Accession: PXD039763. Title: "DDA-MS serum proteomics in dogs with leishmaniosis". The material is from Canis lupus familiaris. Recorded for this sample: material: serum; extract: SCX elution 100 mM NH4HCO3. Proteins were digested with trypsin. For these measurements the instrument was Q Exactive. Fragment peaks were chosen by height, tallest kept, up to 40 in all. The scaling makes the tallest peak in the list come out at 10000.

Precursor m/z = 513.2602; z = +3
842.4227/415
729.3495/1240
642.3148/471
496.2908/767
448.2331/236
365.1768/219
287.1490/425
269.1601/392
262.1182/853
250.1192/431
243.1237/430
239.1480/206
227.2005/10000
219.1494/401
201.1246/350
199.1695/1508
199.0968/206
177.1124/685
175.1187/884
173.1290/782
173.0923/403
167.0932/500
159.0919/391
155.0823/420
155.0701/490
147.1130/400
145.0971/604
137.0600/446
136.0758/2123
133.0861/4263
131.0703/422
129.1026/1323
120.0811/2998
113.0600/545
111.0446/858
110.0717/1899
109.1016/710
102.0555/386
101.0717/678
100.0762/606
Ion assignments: 175.12 (y1 +R) | 448.23 (y3 +C(cam)I) | 642.31 (y4 +H(cam)) | 729.35 (y5 +S) | 365.18 (y5²⁺) | 842.42 (y6 +L) | 173.09 (b2 +AT) | 155.08 (b2-H2O) | 145.10 (a2) | 110.07 (immonium H) | 120.08 (immonium F) | 136.08 (immonium Y)
Candidate peptides: {"ATVFNYLSH(cam)C(cam)IR": 0.75}
Observed mass: 1536.759 Da